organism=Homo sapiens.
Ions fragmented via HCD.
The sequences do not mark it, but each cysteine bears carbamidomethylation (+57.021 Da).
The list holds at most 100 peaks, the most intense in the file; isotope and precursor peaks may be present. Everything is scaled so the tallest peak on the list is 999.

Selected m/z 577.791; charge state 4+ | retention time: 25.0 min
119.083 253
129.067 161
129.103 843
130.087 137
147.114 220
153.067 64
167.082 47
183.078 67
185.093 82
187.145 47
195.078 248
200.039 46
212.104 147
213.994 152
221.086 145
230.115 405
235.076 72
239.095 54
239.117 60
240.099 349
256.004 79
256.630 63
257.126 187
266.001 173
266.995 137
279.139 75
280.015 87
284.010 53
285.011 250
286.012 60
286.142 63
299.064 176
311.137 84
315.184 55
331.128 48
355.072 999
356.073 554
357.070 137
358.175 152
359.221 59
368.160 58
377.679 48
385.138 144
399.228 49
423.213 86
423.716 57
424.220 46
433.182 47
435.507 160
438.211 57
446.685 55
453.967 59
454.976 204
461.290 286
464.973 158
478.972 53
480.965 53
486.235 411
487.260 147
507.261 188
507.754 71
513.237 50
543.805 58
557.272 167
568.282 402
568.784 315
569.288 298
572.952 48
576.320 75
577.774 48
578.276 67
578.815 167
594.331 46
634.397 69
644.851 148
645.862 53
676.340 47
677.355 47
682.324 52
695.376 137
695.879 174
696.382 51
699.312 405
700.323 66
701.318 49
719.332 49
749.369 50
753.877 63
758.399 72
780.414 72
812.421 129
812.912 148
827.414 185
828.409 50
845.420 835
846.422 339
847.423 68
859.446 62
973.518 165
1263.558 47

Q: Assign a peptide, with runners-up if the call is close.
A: TQQQAQSM(ox)TTTIKPGDDWKK [99%]

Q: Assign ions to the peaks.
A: y1-H2O = 129.10, y1-NH3 = 130.09, y1 = 147.11, b2-H2O = 212.10, b2 = 230.12, b3 = 358.18, internal-PGDD = 385.14, y7++ = 423.21, y7++ 13C = 423.72, y7++ 13C2 = 424.22, y3 = 461.29, b4 = 486.24, y8++ = 487.26, y9++ = 543.81, b5 = 557.27, y10++ = 594.33, y11++ = 644.85, y12++ = 695.38, y12++ 13C = 695.88, y12++ 13C2 = 696.38, internal-PGDDWK = 699.31, y14-CH4SO++ = 780.41, y14++ = 812.42, y7-H2O = 827.41, y7 = 845.42, y7 13C = 846.42, y7 13C2 = 847.42, y8 = 973.52

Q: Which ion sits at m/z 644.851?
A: The ion y11++ gives the peak at m/z 644.851; it corresponds to the last 11 residues (TTIKPGDDWKK), charge 2+.

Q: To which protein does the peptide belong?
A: Probable ATP-dependent RNA helicase DDX6 (DDX6, P26196), residues 55 to 74.